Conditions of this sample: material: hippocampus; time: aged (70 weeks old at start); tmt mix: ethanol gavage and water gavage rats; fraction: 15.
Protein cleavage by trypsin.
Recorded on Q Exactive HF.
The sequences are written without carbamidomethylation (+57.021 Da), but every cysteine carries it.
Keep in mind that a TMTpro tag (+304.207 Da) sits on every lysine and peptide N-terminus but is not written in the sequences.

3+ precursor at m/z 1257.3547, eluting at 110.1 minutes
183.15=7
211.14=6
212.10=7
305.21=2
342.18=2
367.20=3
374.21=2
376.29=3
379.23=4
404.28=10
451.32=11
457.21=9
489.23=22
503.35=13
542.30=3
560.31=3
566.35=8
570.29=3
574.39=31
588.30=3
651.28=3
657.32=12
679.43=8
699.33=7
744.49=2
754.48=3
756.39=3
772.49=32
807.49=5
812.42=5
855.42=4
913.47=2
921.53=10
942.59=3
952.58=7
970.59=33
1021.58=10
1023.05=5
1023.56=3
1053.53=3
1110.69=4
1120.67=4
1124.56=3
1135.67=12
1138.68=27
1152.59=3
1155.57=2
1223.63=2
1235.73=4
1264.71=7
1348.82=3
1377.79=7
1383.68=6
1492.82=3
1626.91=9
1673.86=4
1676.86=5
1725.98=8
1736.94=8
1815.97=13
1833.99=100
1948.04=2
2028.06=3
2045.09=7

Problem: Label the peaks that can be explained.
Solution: y1 (451.32), y2 (566.35), y3 (679.43), y4 (807.49), y5 (921.53), y7 (1135.67), y8 (1264.71), y9 (1377.79), y10 (1492.82), y12 (1736.94), y13 (1833.99), y14 (1948.04), y15 (2045.09), y15^2 (1023.05), b1 (404.28), b2 (503.35), b3 (574.39), b5 (772.49), b7 (970.59), b9 (1138.68), b10 (1235.73), b11 (1348.82), b13 (1626.91), b14 (1725.98), y13-H2O (1815.97), y15-NH3 (2028.06), b5-H2O (754.48), b7-H2O (952.58), b9-H2O (1120.67), a1 (376.29), a5 (744.49), a7 (942.59), a9 (1110.69), PI-CO internal (183.15), PI internal (211.14), PN internal (212.10), PPF internal (342.18), APTP internal (367.20), PIY internal (374.21), PAPI internal (379.23), PPFD internal (457.21), PIYD internal (489.23), PAPIY internal (542.30), PPFDL internal (570.29), PIYDV internal (588.30), PAPIYD internal (657.32), PPFDLE internal (699.33), cleaved tag (305.21)

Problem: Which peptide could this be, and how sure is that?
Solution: VVAPTPTPAPIYDVPNPPFDLELTNQLDK (99%)